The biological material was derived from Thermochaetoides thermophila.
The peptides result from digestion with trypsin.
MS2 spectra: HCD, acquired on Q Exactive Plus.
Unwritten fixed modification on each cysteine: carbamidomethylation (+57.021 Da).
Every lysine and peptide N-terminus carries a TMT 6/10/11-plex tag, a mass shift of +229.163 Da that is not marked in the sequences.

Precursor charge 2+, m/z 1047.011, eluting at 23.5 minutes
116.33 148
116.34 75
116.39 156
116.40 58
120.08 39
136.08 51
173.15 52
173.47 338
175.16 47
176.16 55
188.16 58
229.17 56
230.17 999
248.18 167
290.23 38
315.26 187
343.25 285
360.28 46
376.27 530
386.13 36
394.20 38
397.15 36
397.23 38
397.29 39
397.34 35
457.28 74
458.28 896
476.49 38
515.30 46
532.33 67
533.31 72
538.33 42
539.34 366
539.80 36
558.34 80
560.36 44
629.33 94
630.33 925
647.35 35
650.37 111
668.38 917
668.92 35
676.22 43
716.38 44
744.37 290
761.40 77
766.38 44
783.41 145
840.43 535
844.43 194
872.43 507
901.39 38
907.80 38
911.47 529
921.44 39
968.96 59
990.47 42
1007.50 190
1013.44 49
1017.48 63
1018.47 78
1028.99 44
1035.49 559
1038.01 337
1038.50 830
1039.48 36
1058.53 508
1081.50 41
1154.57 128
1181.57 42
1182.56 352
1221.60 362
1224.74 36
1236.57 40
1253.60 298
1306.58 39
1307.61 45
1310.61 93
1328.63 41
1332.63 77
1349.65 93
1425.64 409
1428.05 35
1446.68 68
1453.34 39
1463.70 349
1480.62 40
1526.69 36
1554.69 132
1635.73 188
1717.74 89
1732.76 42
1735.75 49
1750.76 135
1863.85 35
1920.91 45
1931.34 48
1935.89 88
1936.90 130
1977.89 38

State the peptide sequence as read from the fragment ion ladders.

The precursor, m/z 1047.011 with charge state 2+, has neutral mass 2092.007 Da.

From the C-terminus, the y series, with water plus one proton (19.018) as its origin:
y1 376.27: +357.25 = K(+229.16)
y2 539.34: +163.07 = Y
y3 668.38: +129.04 = E
y4 783.41: +115.03 = D
y5 840.43: +57.02 = G
y6 911.47: +71.04 = A
y7 1058.53: +147.06 = F
y8 1221.60: +163.07 = Y
y9 1349.65: +128.05 = Q
y10 1463.70: +114.05 = N
y12 1635.73: +172.03 = possibly D + G (order not shown)
y13 1750.76: +115.03 = D
Mass difference, last y ion to MH+: 342.25 = L/I with the terminal +229.16

b ions: N-terminus first, starting mass one proton (1.007):
b1 343.25: +342.24 = L/I with the terminal +229.16
b2 458.28: +115.03 = D
b3 515.30: +57.02 = G
b4 630.33: +115.03 = D
b5 744.37: +114.04 = N
b6 872.43: +128.06 = Q
b7 1035.49: +163.06 = Y
b8 1182.56: +147.07 = F
b9 1253.60: +71.04 = A
b10 1310.61: +57.01 = G
b11 1425.64: +115.03 = D
b12 1554.69: +129.05 = E
b13 1717.74: +163.05 = Y
MH+ minus water minus the last b ion: 357.26 = K(+229.16)

The match is LDGDNQYFAGDEYK (calculated mass 2092.015 Da). The steps do not tell L from I, so the letters chosen there are not shown by the ladders.

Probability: 0.99
Interpreted peaks: 376.27 [y1+] | 539.34 [y2+] | 668.38 [y3+] | 783.41 [y4+] | 840.43 [y5+] | 911.47 [y6+] | 1058.53 [y7+] | 1221.60 [y8+] | 1349.65 [y9+] | 1463.70 [y10+] | 1635.73 [y12+] | 1750.76 [y13+] | 343.25 [b1+] | 458.28 [b2+] | 515.30 [b3+] | 630.33 [b4+] | 744.37 [b5+] | 872.43 [b6+] | 1035.49 [b7+] | 1182.56 [b8+] | 1253.60 [b9+] | 1310.61 [b10+] | 1425.64 [b11+] | 1554.69 [b12+] | 1717.74 [b13+] | 650.37 [y3-H2O+] | 766.38 [y4-NH3+] | 1332.63 [y9-NH3+] | 1446.68 [y10-NH3+] | 1732.76 [y13-H2O+] | 1017.48 [b7-H2O+] | 1018.47 [b7-NH3+] | 1236.57 [b9-NH3+] | 315.26 [a1+] | 716.38 [a5+] | 844.43 [a6+] | 1007.50 [a7+] | 1154.57 [a8+] | 1526.69 [a12+] | 1038.01 [precursor-H2O++] | 1038.50 [precursor-NH3++] | 120.08 [F immonium] | 136.08 [Y immonium] | 230.17 [whole tag]